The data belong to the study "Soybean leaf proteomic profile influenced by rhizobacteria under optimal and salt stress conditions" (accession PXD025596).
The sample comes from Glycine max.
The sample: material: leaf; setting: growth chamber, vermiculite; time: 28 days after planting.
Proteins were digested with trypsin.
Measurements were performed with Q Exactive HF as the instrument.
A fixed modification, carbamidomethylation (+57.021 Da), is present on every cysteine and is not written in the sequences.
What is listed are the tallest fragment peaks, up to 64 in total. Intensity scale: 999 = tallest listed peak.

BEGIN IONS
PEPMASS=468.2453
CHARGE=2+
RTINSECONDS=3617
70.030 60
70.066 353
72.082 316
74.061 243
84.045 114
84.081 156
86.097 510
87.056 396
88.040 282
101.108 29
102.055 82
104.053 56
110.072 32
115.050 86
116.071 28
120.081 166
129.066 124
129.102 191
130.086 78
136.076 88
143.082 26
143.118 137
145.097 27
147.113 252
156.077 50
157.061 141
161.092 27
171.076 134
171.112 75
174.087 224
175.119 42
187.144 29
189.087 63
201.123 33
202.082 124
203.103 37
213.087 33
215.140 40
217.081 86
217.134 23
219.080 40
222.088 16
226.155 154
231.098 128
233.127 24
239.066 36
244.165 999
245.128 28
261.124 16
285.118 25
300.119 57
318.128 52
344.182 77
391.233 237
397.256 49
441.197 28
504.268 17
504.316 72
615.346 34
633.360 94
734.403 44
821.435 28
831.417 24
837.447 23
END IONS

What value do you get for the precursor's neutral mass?
Applying (m/z − 1.00728) × 2 yields 934.476 Da.

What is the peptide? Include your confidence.
* NSTEIFPK [almost certain]

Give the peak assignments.
244.165: y2, 86.097: immonium L/I, 87.056: a1, 70.066: immonium P, 147.113: y1, 74.061: immonium T, 391.233: y3, 174.087: a2, 129.102: y1-H2O, 120.081: immonium F, 84.081: immonium K-NH3, 226.155: y2-H2O, 171.076: int ST-H2O, 231.098: int TE, 202.082: b2, 84.045: immonium E-H2O, 633.360: y5, 102.055: immonium E, 130.086: y1-NH3, 344.182: int TEI, 504.316: y4, 189.087: int ST, 300.119: int STE-H2O, 318.128: int STE, 734.403: y6, 203.103: int TE-CO, 615.346: y5-H2O, 213.087: int TE-H2O, 101.108: immonium K, 245.128: int FP, 821.435: y7, 161.092: int ST-CO, 285.118: b3-H2O, 217.134: int FP-CO

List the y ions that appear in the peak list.
y1, y2, y3, y4, y5, y6 and y7.

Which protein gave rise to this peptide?
Bet v I/Major latex protein domain-containing protein (LOC100783267, C6SZA9), residues 26 to 33 (not unique: other genes encoding it, 1).

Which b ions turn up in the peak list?
b2.

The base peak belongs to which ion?
Peak at m/z 244.165, assigned y2: the last 2 residues (PK), charge 1+.